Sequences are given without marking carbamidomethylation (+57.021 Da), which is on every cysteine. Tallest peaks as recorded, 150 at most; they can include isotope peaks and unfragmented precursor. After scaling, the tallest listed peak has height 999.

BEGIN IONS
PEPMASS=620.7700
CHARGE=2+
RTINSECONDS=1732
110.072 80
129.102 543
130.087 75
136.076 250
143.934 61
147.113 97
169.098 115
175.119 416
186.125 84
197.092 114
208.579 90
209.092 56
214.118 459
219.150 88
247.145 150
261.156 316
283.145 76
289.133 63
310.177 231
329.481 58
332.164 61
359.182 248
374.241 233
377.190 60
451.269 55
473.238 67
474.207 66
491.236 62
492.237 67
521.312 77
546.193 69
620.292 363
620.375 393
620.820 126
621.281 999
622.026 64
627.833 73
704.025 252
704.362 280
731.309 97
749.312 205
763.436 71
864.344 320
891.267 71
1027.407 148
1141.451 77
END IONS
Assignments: y1 +R 175.119, y2 +W(ox) 377.190, y3 +N 491.236, y5 +EE 749.312, y7 +YD 1027.407, y8 +N 1141.451, b2 +VN 214.118, b7 864.344, y2-H2O 359.182, y5-H2O 731.309, b2-NH3 197.092, b4-H2O 474.207, a2 186.125, immonium Y 136.076
Sequences that fit:
  VNYDEENW(ox)R [probable]
Monoisotopic mass: 1239.5156 Da
Mass error: +7.9 ppm
Bonds covered: 6 of 8
Protein: Aminopeptidase N (ANPEP, P15144)
Position in protein: 632-640

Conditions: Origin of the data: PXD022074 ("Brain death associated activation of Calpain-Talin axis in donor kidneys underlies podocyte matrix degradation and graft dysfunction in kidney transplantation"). The biological material was derived from Homo sapiens. Proteins were proteolysed with trypsin. For these measurements the instrument was Q Exactive HF.